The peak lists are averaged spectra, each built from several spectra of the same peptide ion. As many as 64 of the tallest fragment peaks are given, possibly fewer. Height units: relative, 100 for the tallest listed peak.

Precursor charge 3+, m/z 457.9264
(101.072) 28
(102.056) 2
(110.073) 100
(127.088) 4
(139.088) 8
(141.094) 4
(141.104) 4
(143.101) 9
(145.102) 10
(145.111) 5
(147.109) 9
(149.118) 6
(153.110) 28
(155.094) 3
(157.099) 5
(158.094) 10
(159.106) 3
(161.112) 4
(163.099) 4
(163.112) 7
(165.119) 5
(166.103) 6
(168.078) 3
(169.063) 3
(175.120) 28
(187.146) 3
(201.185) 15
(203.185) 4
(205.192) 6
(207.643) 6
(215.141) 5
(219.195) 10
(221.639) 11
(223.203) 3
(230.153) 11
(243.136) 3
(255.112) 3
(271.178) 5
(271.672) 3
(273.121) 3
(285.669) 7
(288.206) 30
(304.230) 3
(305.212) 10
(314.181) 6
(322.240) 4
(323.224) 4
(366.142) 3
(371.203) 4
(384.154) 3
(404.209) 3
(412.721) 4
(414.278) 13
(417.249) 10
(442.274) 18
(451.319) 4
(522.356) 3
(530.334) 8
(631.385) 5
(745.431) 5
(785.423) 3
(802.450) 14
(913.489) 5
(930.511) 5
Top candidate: (itraq8)-HQGNTIEIR [very strong, 99%]
PTMs: an iTRAQ 8-plex tag on the N-terminus | Formula: C51[13C]7H98N19[15N]O18 | Bonds covered: 8 of 8 | From protein: D-ribose pyranase (rbsD, P04982) | Residues the ladder does not order: none
Fragment assignments: 175.120 = y1 +R, 288.206 = y2 +I, 417.249 = y3 +E, 530.334 = y4 +I, 631.385 = y5 +T, 745.431 = y6 +N, 802.450 = y7 +G, 930.511 = y8 +Q, 442.274 = b1 +(itraq8)-H, 221.639 = b1²⁺, 285.669 = b2²⁺ +Q, 314.181 = b3²⁺ +G, 371.203 = b4²⁺ +N, 158.094 = y1-NH3, 271.178 = y2-NH3, 785.423 = y7-NH3, 913.489 = y8-NH3, 412.721 = b5-H2O²⁺, 414.278 = a1, 187.146 = internal-TI-CO, 215.141 = internal-TI, 243.136 = internal-IE, 255.112 = internal-GNT-H2O, 273.121 = internal-GNT, 101.072 = immonium Q, 102.056 = immonium E, 110.073 = immonium H, 305.212 = intact tag

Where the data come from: Sample organism: Escherichia coli. Peptides were fragmented with HCD.